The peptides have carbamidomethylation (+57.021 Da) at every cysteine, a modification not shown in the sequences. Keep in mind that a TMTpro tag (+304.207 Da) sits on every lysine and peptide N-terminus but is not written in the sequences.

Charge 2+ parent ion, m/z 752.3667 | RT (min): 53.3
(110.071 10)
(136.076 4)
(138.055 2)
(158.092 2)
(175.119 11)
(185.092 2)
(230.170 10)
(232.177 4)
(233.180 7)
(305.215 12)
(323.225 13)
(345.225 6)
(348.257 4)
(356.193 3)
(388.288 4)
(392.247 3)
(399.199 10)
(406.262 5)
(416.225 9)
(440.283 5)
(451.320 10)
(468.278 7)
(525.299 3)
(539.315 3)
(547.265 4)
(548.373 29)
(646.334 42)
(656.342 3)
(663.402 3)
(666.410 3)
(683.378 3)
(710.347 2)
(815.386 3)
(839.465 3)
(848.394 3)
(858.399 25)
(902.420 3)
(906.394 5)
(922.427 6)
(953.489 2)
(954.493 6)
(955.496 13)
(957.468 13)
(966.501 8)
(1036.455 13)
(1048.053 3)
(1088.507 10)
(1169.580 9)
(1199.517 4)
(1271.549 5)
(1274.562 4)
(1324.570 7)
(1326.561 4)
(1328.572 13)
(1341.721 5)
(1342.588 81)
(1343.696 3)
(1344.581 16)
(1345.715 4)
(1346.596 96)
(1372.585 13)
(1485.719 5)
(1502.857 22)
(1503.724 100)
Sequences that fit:
1. YGMSDVMPSGR: almost certain, 99%
Modifications: only the fixed ones
Precursor mass error: +0.4 ppm
Explained intensity: 37%
Cleavages seen: 7 of 10
Source protein: Pumilio homolog 1 (Pum1, A6ISP6)
Organism: Rattus norvegicus
Observed mass: 1502.719 Da
Interpreted peaks:
136.076  imm(Y)
158.092  y1-NH3
175.119  y1
305.215  intact tag
399.199  y4-NH3
416.225  y4
440.283  a1
468.278  b1
525.299  b2
547.265  y5
646.334  y6
656.342  b3
848.394  y8
858.399  b5
957.468  b6
1036.455  y10
1088.507  b7
1503.724  prec

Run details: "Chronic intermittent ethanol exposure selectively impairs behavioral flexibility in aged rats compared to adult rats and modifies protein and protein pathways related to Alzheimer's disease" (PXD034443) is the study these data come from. organism=Rattus norvegicus. Sample details: material: hippocampus; time: aged (70 weeks old at start); tmt mix: ethanol gavage and water gavage rats; fraction: 1. The digesting enzyme was trypsin. MS used: Q Exactive HF.